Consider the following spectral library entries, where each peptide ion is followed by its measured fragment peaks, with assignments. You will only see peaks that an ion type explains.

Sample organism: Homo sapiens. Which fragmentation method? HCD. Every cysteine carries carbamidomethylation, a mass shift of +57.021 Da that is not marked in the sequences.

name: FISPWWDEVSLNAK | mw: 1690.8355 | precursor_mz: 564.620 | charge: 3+
| m/z | Intensity | annotation |
| :-: | :-: | :-: |
| 1247.607 | 17 | y10 |
| 932.433 | 76 | b7 |
| 914.420 | 20 | b7-H2O |
| 875.451 | 404 | y8 |
| 857.442 | 39 | y8-H2O |
| 817.406 | 64 | b6 |
| 789.412 | 24 | a6 |
| 760.424 | 268 | y7 |
| 742.414 | 48 | y7-H2O |
| 716.353 | 106 | y12(2+) |
| 714.292 | 49 | int. PWWDE |
| 707.347 | 23 | y12-H2O(2+) |
| 672.836 | 69 | y11(2+) |
| 624.811 | 19 | y10(2+) M+1 |
| 624.310 | 18 | y10(2+) |
| 585.248 | 139 | int. PWWD |
| 557.253 | 66 | int. SPWW |
| 532.312 | 999 | y5 |
| 531.269 | 31 | y9(2+) |
| 522.757 | 55 | y9-NH3(2+) |
| 515.287 | 23 | y5-NH3 |
| 470.221 | 44 | int. PWW |
| 445.283 | 169 | y4 |
| 431.160 | 44 | int. WDE |
| 429.222 | 20 | y8-H2O(2+) |
| 386.205 | 42 | int. SLNA |
| 373.168 | 25 | int. WW |
| 371.173 | 121 | int. SPW |
| 353.163 | 15 | int. SPW-H2O |
| 348.193 | 117 | b3 |
| 345.175 | 23 | int. WW-CO |
| 344.147 | 19 | int. DEV |
| 332.194 | 165 | y3 |
| 316.195 | 30 | y6(2+) |
| 315.168 | 88 | y3-NH3 |
| 302.115 | 119 | int. WD |
| 284.141 | 156 | int. PW |
| 266.659 | 34 | y5(2+) |
| 261.161 | 228 | b2 |
| 256.146 | 91 | int. PW-CO |
| 245.078 | 181 | int. DE |
| 233.166 | 470 | a2 |
| 218.151 | 74 | y2 |
| 217.083 | 58 | int. DE-CO |
| 201.124 | 41 | y2-NH3 |
| 185.093 | 47 | int. SP |
| 159.092 | 407 | Imm-W |
| 157.098 | 32 | int. SP-CO |
| 147.113 | 36 | y1 |
| 130.086 | 14 | y1-NH3 |
| 129.103 | 23 | y1-H2O |
| 120.082 | 177 | Imm-F |
END
How sure: 0.99

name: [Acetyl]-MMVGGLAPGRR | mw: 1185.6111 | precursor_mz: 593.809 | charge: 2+
| m/z | Intensity | annotation |
| :-: | :-: | :-: |
| 1013.562 | 49 | y10 |
| 1012.504 | 95 | b10 |
| 996.538 | 61 | y10-NH3 |
| 984.512 | 46 | a10 |
| 882.526 | 214 | y9 |
| 865.499 | 245 | y9-NH3 |
| 783.458 | 639 | y8 |
| 766.431 | 784 | y8-NH3 |
| 726.433 | 179 | y7 |
| 709.409 | 162 | y7-NH3 |
| 669.413 | 43 | y6 |
| 652.386 | 63 | y6-NH3 |
| 631.293 | 51 | b6 |
| 585.308 | 81 | prec-H2O(2+) M+1 |
| 584.807 | 75 | prec-H2O(2+) |
| 556.331 | 160 | y5 |
| 539.304 | 226 | y5-NH3 |
| 518.209 | 273 | b5 |
| 507.287 | 423 | y10(2+) |
| 485.294 | 269 | y4 |
| 468.267 | 305 | y4-NH3 |
| 461.188 | 178 | b4 |
| 441.766 | 281 | y9(2+) |
| 404.167 | 254 | b3 |
| 392.232 | 141 | y8(2+) |
| 382.222 | 46 | int. APGR |
| 376.172 | 37 | a3 |
| 363.722 | 70 | y7(2+) |
| 335.210 | 29 | y6(2+) |
| 327.202 | 35 | int. VGGL |
| 311.182 | 73 | int. PGR |
| 305.098 | 999 | b2 |
| 299.169 | 42 | int. GGLA |
| 288.137 | 88 | int. MVG |
| 282.181 | 98 | int. LAP |
| 278.669 | 90 | y5(2+) |
| 277.103 | 35 | a2 |
| 231.116 | 77 | int. MV |
| 228.135 | 51 | int. GGL |
| 214.118 | 36 | int. VGG |
| 203.121 | 199 | int. MV-CO |
| 175.119 | 481 | y1 |
| 174.058 | 80 | b1 |
| 155.081 | 142 | int. PG |
| 146.063 | 79 | a1 |
| 127.086 | 149 | int. PG-CO |
| 112.087 | 68 | Imm-R-NH3 |
END
How sure: 0.90

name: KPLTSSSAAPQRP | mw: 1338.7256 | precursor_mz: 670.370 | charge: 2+
| m/z | Intensity | annotation |
| :-: | :-: | :-: |
| 1211.636 | 999 | y12 |
| 1114.582 | 602 | y11 |
| 1001.498 | 854 | y10 |
| 900.454 | 542 | y9 |
| 813.420 | 305 | y8 |
| 726.389 | 267 | y7 |
| 661.861 | 927 | prec-NH3(2+) |
| 661.365 | 915 | prec-H2O(2+) |
| 639.352 | 153 | y6 |
| 612.846 | 165 | b12(2+) |
| 606.322 | 689 | y12(2+) |
| 597.319 | 195 | b6-NH3 |
| 497.282 | 310 | y4 |
| 480.261 | 39 | y4-NH3 |
| 440.287 | 185 | b4 |
| 422.280 | 71 | b4-H2O |
| 400.235 | 37 | y3 |
| 339.239 | 373 | b3 |
| 322.216 | 39 | b3-NH3 |
| 321.228 | 216 | b3-H2O |
| 312.192 | 159 | int. PLT |
| 294.183 | 59 | int. PLT-H2O |
| 272.173 | 62 | y2 |
| 226.155 | 293 | b2 |
| 215.139 | 36 | int. LT |
| 211.144 | 239 | int. PL |
| 209.130 | 75 | b2-NH3 |
| 208.146 | 72 | b2-H2O |
| 198.161 | 35 | a2 |
| 183.148 | 186 | int. PL-CO |
| 101.107 | 145 | a1 |
END
How sure: 0.99